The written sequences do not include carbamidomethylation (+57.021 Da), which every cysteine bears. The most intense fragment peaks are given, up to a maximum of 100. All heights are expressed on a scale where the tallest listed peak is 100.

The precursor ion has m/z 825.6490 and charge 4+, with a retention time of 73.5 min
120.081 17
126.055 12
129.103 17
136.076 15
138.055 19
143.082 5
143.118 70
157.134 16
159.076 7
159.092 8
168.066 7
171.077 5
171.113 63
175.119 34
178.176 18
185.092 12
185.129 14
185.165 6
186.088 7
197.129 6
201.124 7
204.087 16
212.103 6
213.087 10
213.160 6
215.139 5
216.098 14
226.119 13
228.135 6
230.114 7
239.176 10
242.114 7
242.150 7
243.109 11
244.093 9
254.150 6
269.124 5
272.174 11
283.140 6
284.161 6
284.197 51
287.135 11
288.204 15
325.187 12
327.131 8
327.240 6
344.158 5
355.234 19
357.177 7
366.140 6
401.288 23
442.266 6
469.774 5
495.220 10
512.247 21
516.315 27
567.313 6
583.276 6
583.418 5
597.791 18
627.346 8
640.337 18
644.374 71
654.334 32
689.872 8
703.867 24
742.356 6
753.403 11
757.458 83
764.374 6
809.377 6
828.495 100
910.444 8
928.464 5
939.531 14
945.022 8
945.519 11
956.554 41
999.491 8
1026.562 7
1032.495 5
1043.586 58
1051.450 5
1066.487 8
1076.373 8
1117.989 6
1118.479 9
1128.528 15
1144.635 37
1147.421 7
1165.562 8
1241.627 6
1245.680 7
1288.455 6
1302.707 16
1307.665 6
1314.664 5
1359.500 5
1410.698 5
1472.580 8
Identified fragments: 828.495 -> y7 | 757.458 -> y6 | 644.374 -> y5 | 143.118 -> a2 | 171.113 -> b2 | 1043.586 -> y9 | 284.197 -> b3 | 956.554 -> y8 | 1144.635 -> y10 | 175.119 -> y1 | 516.315 -> y4 | 401.288 -> y3 | 355.234 -> b4 | 157.134 -> internal LA-28 | 1302.707 -> y12 | 288.204 -> y2 | 216.098 -> internal SQ | 939.531 -> y8-17 | 185.129 -> internal LA | 185.092 -> internal PD-28 | 287.135 -> internal QGT | 243.109 -> internal GGQ | 213.087 -> internal PD | 244.093 -> internal NE | 627.346 -> y5-17 | 1026.562 -> y9-17 | 159.076 -> internal AS | 357.177 -> internal IQD | 186.088 -> internal GQ | 242.150 -> internal IQ | 1245.680 -> y11 | 228.135 -> internal IGG | 185.165 -> internal VL-28 | 327.240 -> a4 | 442.266 -> b5 | 213.160 -> internal VL | 469.774 -> y8-18^2 | 344.158 -> internal GQGT | 269.124 -> internal QGT-18
Putative peptide: AVLASMDNENM[Oxidation]HTPDIGGQGTTSQAIQDIIR (about even) / AVLASM[Oxidation]DNENMHTPDIGGQGTTSQAIQDIIR (about even)
Protein's organism: Mus musculus
Neutral mass: 3298.567 Da

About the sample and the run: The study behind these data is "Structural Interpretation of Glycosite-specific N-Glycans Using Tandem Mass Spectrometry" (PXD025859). Proteins reduced (DTT), alkylated (iodoacetamide), trypsin digested twice, desalted on C18/HLB; intact glycopeptides enriched by Oasis MAX and/or ZIC-HILIC in different orders; some treated with exoglycosidases; LC-MS/MS on Orbitrap Fusion Lumos with stepped collision energy. Experimental condition: organism: Mus musculus; material: brain; treatment: hexosaminidase. The protease here was trypsin. Fragmentation was carried out by HCD, with Orbitrap Fusion Lumos as the instrument.